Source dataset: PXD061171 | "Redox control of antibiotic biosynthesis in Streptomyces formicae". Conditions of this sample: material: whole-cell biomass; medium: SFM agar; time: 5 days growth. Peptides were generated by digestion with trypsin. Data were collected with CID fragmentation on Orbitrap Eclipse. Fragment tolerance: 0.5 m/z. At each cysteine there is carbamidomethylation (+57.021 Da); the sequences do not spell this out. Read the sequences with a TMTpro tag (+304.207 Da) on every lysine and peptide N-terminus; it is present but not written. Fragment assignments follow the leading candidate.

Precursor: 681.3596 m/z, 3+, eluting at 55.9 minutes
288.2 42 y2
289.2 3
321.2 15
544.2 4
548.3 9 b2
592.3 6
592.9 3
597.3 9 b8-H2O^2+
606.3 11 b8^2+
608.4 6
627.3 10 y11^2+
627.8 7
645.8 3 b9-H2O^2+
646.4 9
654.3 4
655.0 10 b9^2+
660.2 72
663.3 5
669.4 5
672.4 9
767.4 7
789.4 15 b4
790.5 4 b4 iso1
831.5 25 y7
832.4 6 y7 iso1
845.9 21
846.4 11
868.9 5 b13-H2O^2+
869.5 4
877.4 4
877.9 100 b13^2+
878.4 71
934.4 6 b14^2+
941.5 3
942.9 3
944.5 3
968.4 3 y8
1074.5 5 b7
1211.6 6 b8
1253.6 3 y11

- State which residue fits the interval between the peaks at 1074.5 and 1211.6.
  The observed gap, 137.1, agrees with the residue mass of histidine (H), 137.1.

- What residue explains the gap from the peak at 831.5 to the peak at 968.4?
  Taking the difference yields 136.9, in agreement with histidine (H), residue mass 137.1.

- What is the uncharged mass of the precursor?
  2041.057 Da, where the mass equals 3 times (m/z − 1.00728).

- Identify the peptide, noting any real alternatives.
  QDQLPSTHPIM[Oxidation]ADIR
Estimated confidence: 99%
Not ruled out: none

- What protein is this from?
  Aminopeptidase N (KY5_2782, A0A291Q7N3), residues 359 to 373.

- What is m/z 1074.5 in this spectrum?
  m/z: 1074.5 | Ion: b7 | Description: the first 7 residues (QDQLPST), charge 1+